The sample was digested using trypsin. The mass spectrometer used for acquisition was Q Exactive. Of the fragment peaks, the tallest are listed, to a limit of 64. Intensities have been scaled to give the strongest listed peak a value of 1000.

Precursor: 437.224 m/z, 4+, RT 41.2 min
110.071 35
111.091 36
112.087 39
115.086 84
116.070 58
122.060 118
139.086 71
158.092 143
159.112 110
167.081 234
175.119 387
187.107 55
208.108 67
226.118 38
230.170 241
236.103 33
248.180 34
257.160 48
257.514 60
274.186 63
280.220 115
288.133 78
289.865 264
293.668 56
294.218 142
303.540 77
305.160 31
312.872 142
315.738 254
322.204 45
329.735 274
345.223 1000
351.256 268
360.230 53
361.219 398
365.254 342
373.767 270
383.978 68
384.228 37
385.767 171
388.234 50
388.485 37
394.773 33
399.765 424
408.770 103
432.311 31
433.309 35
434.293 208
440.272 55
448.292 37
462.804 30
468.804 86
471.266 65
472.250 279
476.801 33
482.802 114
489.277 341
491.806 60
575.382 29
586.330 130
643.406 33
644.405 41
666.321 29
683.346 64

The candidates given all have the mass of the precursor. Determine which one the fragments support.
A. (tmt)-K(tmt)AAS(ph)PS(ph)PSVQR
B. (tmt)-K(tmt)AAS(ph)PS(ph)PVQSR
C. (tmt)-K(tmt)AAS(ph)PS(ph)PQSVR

Answer: C
Matching b and y ions: 7 for A, 7 for B and 9 for C.

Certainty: confident, 99%
Peak assignments: 112.087 -> immonium R-NH3 | 158.092 -> y1-NH3 | 175.119 -> y1 | 230.170 -> tag ion | 257.160 -> y2-NH3 | 274.186 -> y2 | 293.668 -> y5++ | 294.218 -> b1++ | 329.735 -> b2++ | 361.219 -> y3 | 365.254 -> b3++ | 399.765 -> b4-H3PO4++ | 448.292 -> b5-H3PO4++ | 471.266 -> y4-H2O | 472.250 -> y4-NH3 | 489.277 -> y4 | 586.330 -> y5